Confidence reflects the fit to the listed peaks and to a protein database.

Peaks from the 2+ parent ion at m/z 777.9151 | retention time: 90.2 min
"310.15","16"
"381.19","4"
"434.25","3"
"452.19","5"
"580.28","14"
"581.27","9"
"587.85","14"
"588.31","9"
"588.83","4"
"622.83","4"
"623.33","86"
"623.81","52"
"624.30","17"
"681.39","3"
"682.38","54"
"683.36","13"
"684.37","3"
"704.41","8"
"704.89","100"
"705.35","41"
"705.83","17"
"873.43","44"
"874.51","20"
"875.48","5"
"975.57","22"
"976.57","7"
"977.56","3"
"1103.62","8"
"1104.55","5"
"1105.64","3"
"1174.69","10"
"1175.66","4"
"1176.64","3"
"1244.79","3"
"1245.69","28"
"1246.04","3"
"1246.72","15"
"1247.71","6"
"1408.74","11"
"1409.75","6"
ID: (+304.21)-EFTPPVQAAYQ (very strong, 99%)
Chemical formula: C66[13C]7H108N14[15N]2O21
Theoretical neutral mass: 1553.8050 Da
Error: +6.8 ppm
Bonds covered: 6 of 10
Protein's organism: Homo sapiens
Measured neutral mass: 1553.816 Da
Peaks accounted for:
- 310.15: y_2
- 381.19: y_3
- 452.19: y_4
- 580.28: y_5
- 873.43: y_8
- 682.38: b_3
- 975.57: b_6
- 1103.62: b_7
- 1174.69: b_8
- 1245.69: b_9
- 1408.74: b_10
- 683.36: b_3 isotope
- 874.51: y_8 isotope
- 976.57: b_6 isotope
- 1175.66: b_8 isotope
- 1409.75: b_10 isotope

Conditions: The sample originates from Homo sapiens. Proteolysis was carried out with trypsin. Fragmentation = CID. Low-resolution MS/MS; allow 0.5 m/z on fragment masses.